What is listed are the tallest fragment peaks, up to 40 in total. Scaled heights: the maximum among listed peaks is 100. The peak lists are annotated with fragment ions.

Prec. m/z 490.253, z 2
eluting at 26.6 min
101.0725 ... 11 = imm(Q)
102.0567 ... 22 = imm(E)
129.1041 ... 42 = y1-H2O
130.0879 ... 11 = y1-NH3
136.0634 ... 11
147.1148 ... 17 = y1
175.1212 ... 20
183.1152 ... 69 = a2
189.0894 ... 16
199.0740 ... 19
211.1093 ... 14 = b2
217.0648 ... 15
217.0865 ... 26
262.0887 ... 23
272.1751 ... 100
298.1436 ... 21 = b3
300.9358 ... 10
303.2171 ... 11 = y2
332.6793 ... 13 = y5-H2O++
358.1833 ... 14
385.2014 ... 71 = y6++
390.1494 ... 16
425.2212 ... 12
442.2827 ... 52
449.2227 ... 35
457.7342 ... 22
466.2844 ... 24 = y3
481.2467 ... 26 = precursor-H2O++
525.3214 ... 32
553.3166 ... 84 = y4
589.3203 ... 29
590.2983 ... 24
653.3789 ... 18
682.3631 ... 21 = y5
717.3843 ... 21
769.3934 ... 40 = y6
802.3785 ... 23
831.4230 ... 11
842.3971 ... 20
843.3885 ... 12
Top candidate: [Gln->pyro-Glu]-QVSESYRK (prob. 0.99)
Chemical formula: C42H66N12O15; Calculated mass: 978.4771 Da; Matched intensity: 46%; Backbone bonds with an ion: 6 of 7; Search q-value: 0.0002

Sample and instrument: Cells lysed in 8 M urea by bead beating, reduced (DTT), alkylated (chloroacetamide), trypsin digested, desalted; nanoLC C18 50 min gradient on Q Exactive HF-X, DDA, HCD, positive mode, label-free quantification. Sample details: material: bacterial cells; medium: meat simulation medium; time: exponential growth phase. Proteolytic enzyme: trypsin. Acquired on Q Exactive HF-X with HCD.